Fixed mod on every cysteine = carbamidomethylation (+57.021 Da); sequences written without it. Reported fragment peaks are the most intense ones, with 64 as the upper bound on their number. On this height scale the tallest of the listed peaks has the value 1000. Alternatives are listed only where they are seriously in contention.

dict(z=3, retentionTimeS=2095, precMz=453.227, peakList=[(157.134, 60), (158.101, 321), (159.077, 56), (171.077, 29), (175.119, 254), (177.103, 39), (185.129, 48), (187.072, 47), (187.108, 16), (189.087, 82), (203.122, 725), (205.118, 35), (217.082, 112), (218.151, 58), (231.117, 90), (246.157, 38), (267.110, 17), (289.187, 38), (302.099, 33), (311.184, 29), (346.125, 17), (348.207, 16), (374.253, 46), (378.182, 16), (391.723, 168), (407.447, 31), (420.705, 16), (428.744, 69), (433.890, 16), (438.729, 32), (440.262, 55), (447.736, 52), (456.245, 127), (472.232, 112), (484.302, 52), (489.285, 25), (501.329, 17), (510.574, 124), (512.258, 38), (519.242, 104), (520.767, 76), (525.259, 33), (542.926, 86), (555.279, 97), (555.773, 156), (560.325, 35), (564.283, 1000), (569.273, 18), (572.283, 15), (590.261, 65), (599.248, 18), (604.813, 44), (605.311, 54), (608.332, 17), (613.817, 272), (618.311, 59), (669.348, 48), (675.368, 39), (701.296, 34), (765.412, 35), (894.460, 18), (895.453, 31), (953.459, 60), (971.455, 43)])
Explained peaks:
175.12,y1
501.33,y4
348.21,y6++
391.72,y7++
456.25,y8++
520.77,y9++
564.28,y10++
613.82,y11++
231.12,b2
484.30,y4-NH3
311.18,y5-NH3++
765.41,y7-NH3
894.46,y8-NH3
447.74,y8-NH3++
512.26,y9-NH3++
555.28,y10-H2O++
555.77,y10-NH3++
604.81,y11-H2O++
203.12,a2
187.11,VS internal
189.09,SE-CO internal
217.08,SE internal
346.13,SEE internal
605.31,y11-H2O++ iso1
Best hit: MVSEESGHGLRR
Reliability: 99%
Other candidates: none in contention
Modifications: none
Theoretical neutral mass: 1356.6568 Da
Explained intensity: 63%
Backbone bonds with an ion: 8 of 11
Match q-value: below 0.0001
Taxon: Ruegeria pomeroyi

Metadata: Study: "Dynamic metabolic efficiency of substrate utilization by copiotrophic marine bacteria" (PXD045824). Organisms in this study: Alteromonas macleodii and Ruegeria pomeroyi DSS-3. Sample conditions: strain: DSS-3; material: cells; medium: acetate. The protease here was trypsin. Instrument | Orbitrap Fusion.